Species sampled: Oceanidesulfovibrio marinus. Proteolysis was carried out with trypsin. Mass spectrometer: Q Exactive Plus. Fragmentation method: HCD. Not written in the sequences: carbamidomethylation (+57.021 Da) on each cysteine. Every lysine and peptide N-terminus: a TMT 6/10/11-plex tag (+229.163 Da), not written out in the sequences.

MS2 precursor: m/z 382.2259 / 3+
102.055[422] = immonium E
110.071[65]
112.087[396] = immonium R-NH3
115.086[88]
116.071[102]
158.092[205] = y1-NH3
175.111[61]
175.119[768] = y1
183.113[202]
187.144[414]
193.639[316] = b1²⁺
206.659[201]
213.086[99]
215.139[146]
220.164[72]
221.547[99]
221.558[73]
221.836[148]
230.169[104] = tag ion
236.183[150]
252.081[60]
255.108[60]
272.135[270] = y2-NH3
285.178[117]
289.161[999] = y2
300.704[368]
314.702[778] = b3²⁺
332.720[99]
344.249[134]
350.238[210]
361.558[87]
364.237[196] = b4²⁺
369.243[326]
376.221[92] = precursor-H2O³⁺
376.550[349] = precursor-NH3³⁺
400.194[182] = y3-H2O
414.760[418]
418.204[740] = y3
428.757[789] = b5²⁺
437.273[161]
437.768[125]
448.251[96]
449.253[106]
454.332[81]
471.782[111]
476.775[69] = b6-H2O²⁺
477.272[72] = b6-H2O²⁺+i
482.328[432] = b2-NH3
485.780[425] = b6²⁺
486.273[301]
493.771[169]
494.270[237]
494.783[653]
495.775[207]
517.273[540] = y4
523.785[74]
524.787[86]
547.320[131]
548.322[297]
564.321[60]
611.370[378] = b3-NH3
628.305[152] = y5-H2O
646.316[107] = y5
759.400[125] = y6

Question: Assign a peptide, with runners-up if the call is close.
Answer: RLEVENR [very high, 99%]

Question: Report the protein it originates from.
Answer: Flagellar motor switch protein FliG (fliG, A0A6P1ZDN9), residues 315 to 321.